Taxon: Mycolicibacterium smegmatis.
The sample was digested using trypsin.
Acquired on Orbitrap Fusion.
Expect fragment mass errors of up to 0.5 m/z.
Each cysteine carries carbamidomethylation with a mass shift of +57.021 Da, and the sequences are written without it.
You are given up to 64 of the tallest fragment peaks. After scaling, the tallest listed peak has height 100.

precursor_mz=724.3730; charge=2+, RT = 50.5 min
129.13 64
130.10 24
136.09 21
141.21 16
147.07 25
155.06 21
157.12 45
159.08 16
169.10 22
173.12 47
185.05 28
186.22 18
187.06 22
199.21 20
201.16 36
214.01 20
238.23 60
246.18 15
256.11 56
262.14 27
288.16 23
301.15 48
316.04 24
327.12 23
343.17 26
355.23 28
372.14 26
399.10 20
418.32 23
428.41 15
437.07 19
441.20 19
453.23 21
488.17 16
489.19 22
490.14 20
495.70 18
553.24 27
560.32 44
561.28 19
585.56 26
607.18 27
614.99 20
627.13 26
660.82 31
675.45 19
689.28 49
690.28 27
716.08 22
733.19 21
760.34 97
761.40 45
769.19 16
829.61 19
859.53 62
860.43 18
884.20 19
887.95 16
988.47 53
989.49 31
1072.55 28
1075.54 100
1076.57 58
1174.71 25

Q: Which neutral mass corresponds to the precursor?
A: 1446.731 Da, found by subtracting 1.00728 from the m/z and multiplying the difference by 2.

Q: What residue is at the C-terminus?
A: It is arginine (R).

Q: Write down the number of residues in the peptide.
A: 15 residues long.

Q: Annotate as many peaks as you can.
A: [(262.14, "y(2)+ +SR"), (418.32, "y(4)+ +GV"), (489.19, "y(5)+ +A"), (560.32, "y(6)+ +A"), (689.28, "y(7)+ +E"), (760.34, "y(8)+ +A"), (859.53, "y(9)+ +V"), (988.47, "y(10)+ +E"), (1075.54, "y(11)+ +S"), (1174.71, "y(12)+ +V"), (173.12, "b(2)+ +AT"), (157.12, "y(1)-H2O+"), (343.17, "y(3)-H2O+"), (155.06, "b(2)-H2O+"), (256.11, "b(3)-H2O+"), (355.23, "b(4)-H2O+"), (246.18, "a(3)+"), (690.28, "y(7)+ M+1"), (761.40, "y(8)+ M+1"), (860.43, "y(9)+ M+1"), (989.49, "y(10)+ M+1"), (1076.57, "y(11)+ M+1")]

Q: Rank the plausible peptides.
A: ATTVSEVAEAAGVSR
Probability: 99%
Also possible: n/a

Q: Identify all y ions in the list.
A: y2, y4, y5, y6, y7, y8, y9, y10, y11 and y12.

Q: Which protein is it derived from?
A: Transcriptional regulator (MSMEG_4953, A0R217), residues 29 to 43.

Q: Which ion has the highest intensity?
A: The ion y(11)+ gives the peak at m/z 1075.54; it corresponds to the last 11 residues (SEVAEAAGVSR), charge 1+.